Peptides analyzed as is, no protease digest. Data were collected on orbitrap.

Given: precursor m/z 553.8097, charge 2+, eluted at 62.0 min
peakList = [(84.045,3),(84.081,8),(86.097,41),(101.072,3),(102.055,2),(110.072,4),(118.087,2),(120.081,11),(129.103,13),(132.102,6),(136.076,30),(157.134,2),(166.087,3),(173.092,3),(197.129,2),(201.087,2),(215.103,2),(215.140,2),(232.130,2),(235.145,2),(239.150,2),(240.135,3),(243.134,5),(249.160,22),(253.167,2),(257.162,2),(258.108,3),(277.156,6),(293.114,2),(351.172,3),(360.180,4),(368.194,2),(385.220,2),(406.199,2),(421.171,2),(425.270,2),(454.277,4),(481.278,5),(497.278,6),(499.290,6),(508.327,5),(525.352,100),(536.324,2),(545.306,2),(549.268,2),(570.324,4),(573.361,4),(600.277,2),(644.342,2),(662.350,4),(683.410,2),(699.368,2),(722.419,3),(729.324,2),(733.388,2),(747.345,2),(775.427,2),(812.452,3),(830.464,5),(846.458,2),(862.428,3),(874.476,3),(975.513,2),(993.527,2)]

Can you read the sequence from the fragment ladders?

For precursor m/z 553.8097 and charge 2+: neutral mass 1105.605 Da.

Start at 19.018 (water plus a proton) and follow the y series from the C-terminus:
y1 132.102: +113.084 = L/I
y 573.361: +441.259 = an unassigned stretch
y 830.464: +257.103 = a gap, perhaps A + W, or E + Q
y 993.527: +163.063 = Y
Spacing between the final y ion and MH+: 113.09 = L/I

The b ions, taken from the N-terminus, build up from a proton (1.007):
b2 277.156: +276.149 = a gap, perhaps L/I + Y
b3 406.199: +129.043 = E
b5 662.350: +256.151 = a gap, perhaps K + Q
b6 775.427: +113.077 = L/I
b8 975.513: +200.086 = a gap, perhaps A + E
What remains between the final b ion and the whole peptide (MH+, less water)? 113.09 = L/I

Between the cleavages of b 406.199 and y 573.361, by the precursor mass: 128.06 = Q
Between the cleavages of b 662.350 and y 573.361, by the precursor mass: 128.09 = K

These steps get as far as LYEQKL[200.086 Da]L, leaving the gaps open. L is written for L/I.

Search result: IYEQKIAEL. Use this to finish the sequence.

AE weighs 200.080, for the gap of 200.086.
Its calculated mass is 1105.602 Da, and the precursor gives 1105.605.

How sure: 99%
Peak assignments: Imm-L/I (86.097), Imm-Y (136.076), a2 (249.160), Imm-K-NH3 (84.081), y1 (132.102), b2 (277.156), int(EQKI) (499.290), y2-H2O (243.134), y7 (830.464), b5 (662.350), y5 (573.361), Imm-E-H2O (84.045), Imm-Q (101.072), y7-H2O (812.452), y6-H2O (683.410), Imm-E (102.055), int(YEQK) (549.268), b5-H2O (644.342), int(YEQ) (421.171), y8 (993.527), b6 (775.427), b8 (975.513), b3 (406.199)